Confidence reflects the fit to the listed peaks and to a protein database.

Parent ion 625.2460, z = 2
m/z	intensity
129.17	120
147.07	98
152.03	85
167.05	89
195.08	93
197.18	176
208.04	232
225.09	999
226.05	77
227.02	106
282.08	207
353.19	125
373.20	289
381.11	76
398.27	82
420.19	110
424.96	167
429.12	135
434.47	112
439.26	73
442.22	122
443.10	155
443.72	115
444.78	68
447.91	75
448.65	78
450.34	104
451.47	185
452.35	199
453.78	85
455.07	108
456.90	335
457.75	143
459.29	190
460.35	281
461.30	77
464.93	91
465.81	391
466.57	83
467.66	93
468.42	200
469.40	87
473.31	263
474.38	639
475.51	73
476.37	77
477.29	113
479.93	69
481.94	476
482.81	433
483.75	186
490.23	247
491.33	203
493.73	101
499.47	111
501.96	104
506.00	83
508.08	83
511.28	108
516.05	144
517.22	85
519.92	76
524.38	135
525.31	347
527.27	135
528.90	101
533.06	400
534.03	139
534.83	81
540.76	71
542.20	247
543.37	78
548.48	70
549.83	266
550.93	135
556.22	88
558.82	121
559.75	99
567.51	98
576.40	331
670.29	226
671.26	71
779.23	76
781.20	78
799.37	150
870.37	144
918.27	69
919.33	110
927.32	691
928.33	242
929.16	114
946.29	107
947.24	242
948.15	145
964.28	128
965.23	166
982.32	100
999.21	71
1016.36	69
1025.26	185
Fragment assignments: 129.17 (y1-H2O+), 147.07 (y1+), 197.18 (a2+), 225.09 (b2+), 282.08 (b3+), 353.19 (b4+), 373.20 (y3+), 442.22 (y4-H3PO4+), 481.94 (b5+), 533.06 (y12-H3PO4++), 556.22 (y6-H3PO4+), 576.40 (p-H3PO4++), 670.29 (y8-H3PO4+), 671.26 (y8-H3PO4+ 13C), 779.23 (b10-H3PO4+), 799.37 (y9-H3PO4+), 870.37 (y10-H3PO4+), 927.32 (y11-H3PO4+), 928.33 (y11-H3PO4+ 13C), 1025.26 (y11+)
Peptide: SHGAEGGGGS(+79.97)PEK
How sure: 99%
Mods: phosphorylation on S10; Formula: C46H73N16O23P; Calculated mass: 1248.4772 Da; Backbone bonds with an ion: 6 of 12; Protein match: Ubiquitin carboxyl-terminal hydrolase MINDY-1 (Mindy1, Q76LS9); Protein positions: 373-385

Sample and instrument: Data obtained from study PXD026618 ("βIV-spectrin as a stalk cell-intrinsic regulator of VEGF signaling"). The material is from Mus musculus. Sample conditions: material: endothelial cells; extract: phosphopeptide enrichment, TiO2. Spectra were acquired on Orbitrap Fusion Lumos. Fragments were measured at unit resolution, so match them within 0.5 m/z.